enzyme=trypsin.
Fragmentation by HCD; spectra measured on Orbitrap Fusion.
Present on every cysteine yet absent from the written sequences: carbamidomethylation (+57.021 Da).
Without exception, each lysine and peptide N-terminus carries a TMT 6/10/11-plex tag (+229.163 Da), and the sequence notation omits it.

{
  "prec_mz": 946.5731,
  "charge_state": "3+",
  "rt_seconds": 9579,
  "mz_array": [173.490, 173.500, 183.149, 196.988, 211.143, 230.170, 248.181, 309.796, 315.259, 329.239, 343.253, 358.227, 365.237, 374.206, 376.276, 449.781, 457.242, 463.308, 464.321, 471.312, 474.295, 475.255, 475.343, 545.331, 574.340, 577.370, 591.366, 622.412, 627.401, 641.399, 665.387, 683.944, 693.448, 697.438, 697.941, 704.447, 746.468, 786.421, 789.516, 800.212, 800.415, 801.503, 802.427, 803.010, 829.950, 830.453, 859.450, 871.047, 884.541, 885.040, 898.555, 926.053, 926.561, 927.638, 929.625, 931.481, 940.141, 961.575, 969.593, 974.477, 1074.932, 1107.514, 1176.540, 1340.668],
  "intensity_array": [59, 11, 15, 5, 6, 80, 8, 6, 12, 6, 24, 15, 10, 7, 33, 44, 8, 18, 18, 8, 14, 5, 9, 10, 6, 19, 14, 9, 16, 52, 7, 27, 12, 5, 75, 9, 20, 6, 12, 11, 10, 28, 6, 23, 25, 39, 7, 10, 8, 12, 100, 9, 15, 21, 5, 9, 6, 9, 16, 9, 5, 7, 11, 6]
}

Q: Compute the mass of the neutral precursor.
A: In daltons, 2836.697, from (m/z − 1.00728) × 3.

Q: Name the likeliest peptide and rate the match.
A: QLVKPEQLPIYTAPPLQSK
Confidence: 0.99
Also possible: -

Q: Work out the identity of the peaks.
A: 898.555 is y6+, 230.170 is whole tag, 697.941 is b8++, 641.399 is b7++, 449.781 is y6++, 376.276 is y1+, 801.503 is y5+, 803.010 is b10++, 927.638 is b4+, 746.468 is b9++, 577.370 is b6++, 463.308 is y2+, 464.321 is b4++, 969.593 is y7+, 183.149 is LP-CO internal, 926.561 is b12-H2O++ iso1, 358.227 is b1+, 591.366 is y3+, 885.040 is b11++ iso1, 961.575 is b13-H2O++, 926.053 is b12-H2O++, 704.447 is y4+, 884.541 is b11++, 471.312 is b2+, 374.206 is PIY internal, 665.387 is y10-NH3++, 211.143 is LP internal, 574.340 is y3-NH3+, 475.255 is PIYT internal

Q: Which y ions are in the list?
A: y1, y2, y3, y4, y5, y6 and y7.

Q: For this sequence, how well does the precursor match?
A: The calculated m/z equals 946.5751; accordingly, the error equals -2.1 ppm.

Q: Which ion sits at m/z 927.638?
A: The peak at m/z 927.638 is assigned to b4+, which represents the first 4 residues (QLVK), charge 1+.

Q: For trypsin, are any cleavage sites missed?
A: Zero missed sites.